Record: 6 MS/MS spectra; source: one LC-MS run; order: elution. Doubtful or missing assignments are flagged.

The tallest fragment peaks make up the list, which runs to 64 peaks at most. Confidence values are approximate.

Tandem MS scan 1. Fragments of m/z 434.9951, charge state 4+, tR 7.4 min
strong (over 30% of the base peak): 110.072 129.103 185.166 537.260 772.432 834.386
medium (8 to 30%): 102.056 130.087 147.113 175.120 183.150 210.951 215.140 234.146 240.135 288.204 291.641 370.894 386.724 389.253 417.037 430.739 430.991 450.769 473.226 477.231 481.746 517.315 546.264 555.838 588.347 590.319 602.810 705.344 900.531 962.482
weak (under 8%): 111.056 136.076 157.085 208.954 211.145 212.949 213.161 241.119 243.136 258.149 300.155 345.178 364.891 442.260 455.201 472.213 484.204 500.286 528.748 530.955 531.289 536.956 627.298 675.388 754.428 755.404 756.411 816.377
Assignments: 175.120 = y1 | 288.204 = y2 | 389.253 = y3 | 517.315 = y4 | 588.347 = y5 | 675.388 = y6 | 772.432 = y7 | 386.724 = y7^2 | 900.531 = y8 | 450.769 = y8^2 | 555.838 = y10^2 | 370.894 = y10^3 | 536.956 = y14^3 | 258.149 = b2 | 627.298 = b5 | 500.286 = y4-NH3 | 754.428 = y7-H2O | 755.404 = y7-NH3 | 442.260 = y8-NH3^2 | 240.135 = b2-H2O | 241.119 = b2-NH3 | 430.739 = precursor-NH3^4 | 102.056 = imm E | 110.072 = imm H | 430.991 = precursor-NH3^4 isotope
Ranked matches:
1. KEMTHPIKPSAQTLR	almost certain, 99%
Elemental formula: C75H129N23O22S; Calculated monoisotopic mass: 1735.9403 Da; Error: +6.3 ppm; Species: Saccharomyces cerevisiae; Precursor neutral mass: 1735.951 Da

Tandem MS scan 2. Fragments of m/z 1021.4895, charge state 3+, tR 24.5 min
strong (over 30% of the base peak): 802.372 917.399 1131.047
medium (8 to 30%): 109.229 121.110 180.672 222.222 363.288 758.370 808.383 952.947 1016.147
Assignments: 802.372 = y7 | 917.399 = y8 | 758.370 = b6 | 808.383 = b14^2 | 952.947 = b17^2 | 1131.047 = b20^2
Ranked matches:
1. HRTPHEIQEAN(deam)SVDMSALKDPQTDADR	about even, 50%
2. HRTPHEIQ(deam)EANSVDMSALKDPQTDADR	less likely, 5%
Positional isomers that this scan does not fully resolve.
Precursor neutral mass: 3061.447 Da

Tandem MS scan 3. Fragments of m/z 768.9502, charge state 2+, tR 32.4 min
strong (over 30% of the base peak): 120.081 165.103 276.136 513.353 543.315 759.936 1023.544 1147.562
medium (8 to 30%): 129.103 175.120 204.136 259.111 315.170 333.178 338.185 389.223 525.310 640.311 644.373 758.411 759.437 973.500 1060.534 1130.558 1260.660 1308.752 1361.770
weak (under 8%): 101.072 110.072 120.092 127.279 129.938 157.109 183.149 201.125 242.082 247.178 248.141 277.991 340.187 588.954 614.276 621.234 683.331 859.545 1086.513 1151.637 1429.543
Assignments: 175.120 = y1 | 513.353 = y4 | 1308.752 = y11 | 1023.544 = b9 | 1151.637 = b10 | 1361.770 = b12 | 157.109 = y1-H2O | 759.437 = precursor-H2O^2 | 759.936 = precursor-NH3^2 | 101.072 = imm Q
Ranked matches:
1. RAPWVQLGDKPIR via the M+1 peak	about even, 55%
Precursor neutral mass: 1535.886 Da (M+1 peak)

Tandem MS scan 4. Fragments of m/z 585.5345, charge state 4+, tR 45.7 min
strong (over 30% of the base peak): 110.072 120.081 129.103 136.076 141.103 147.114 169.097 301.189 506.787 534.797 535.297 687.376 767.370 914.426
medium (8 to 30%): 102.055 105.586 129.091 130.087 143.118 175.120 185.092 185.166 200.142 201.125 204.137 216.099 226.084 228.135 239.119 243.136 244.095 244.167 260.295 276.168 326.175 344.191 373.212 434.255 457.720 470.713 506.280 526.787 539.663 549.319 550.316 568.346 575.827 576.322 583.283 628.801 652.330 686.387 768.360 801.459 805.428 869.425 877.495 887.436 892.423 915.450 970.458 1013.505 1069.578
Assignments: 147.114 = y1 | 652.330 = y5 | 767.370 = y6 | 914.426 = y7 | 457.720 = y7^2 | 1013.505 = y8 | 628.801 = y10^2 | 892.423 = y15^2 | 244.095 = b2 | 243.136 = b4^2 | 970.458 = b9 | 129.103 = y1-H2O | 130.087 = y1-NH3 | 373.212 = y3-NH3 | 226.084 = b2-H2O | 216.099 = a2 | 102.055 = imm E | 120.081 = imm F
Ranked matches:
1. NELKAPDSDINEVFN(deam)DFKDK	highly likely, 90%
Elemental formula: C102H155N25O38; Calculated monoisotopic mass: 2338.0965 Da; Error: +5.3 ppm; Species: Saccharomyces cerevisiae; Precursor neutral mass: 2338.109 Da

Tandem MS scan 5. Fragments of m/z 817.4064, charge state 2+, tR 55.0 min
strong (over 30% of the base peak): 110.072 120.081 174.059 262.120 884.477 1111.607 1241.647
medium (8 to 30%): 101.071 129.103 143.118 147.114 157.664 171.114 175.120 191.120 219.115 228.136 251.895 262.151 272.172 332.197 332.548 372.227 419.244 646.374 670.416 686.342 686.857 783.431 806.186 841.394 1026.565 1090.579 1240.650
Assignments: 175.120 = y1 | 272.172 = y2 | 419.244 = y3 | 646.374 = y5 | 783.431 = y6 | 884.477 = y7 | 1111.607 = y9 | 1240.650 = y10 | 262.120 = b2 | 228.136 = int(NI) | 101.071 = imm Q | 110.072 = imm H | 120.081 = imm F | 1241.647 = y10 isotope
Ranked matches:
1. FNMENITHQVFPR via the M+1 peak	almost certain, 99%
Elemental formula: C73H109N21O20S; Calculated monoisotopic mass: 1631.7878 Da; Species: Saccharomyces cerevisiae; Precursor neutral mass: 1632.798 Da (M+1 peak)

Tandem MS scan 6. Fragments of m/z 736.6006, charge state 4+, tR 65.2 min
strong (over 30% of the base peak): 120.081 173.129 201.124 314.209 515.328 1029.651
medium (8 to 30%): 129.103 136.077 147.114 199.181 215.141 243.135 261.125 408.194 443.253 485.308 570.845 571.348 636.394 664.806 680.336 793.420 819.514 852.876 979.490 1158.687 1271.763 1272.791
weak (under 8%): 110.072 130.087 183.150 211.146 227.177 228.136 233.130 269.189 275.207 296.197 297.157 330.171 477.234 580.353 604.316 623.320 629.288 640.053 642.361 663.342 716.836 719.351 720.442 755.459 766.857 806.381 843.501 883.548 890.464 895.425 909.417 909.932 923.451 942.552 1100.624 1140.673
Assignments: 147.114 = y1 | 623.320 = y5 | 680.336 = y6 | 793.420 = y7 | 979.490 = y9 | 629.288 = b11^2 | 664.806 = b12^2 | 766.857 = b14^2 | 852.876 = b16^2 | 909.417 = b17^2 | 129.103 = y1-H2O | 130.087 = y1-NH3 | 110.072 = imm H | 120.081 = imm F | 136.077 = imm Y
Ranked matches:
1. KPGSTSDHHYFAFGN(deam)GLFGELGNNTFK	highly likely, 90%
Elemental formula: C134H187N35O41; Calculated monoisotopic mass: 2942.3624 Da; Error: +3.7 ppm; Species: Saccharomyces cerevisiae; Precursor neutral mass: 2942.373 Da

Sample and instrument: The specimen is from Saccharomyces cerevisiae. The peptides come from proteins digested with trypsin. Ions fragmented via HCD.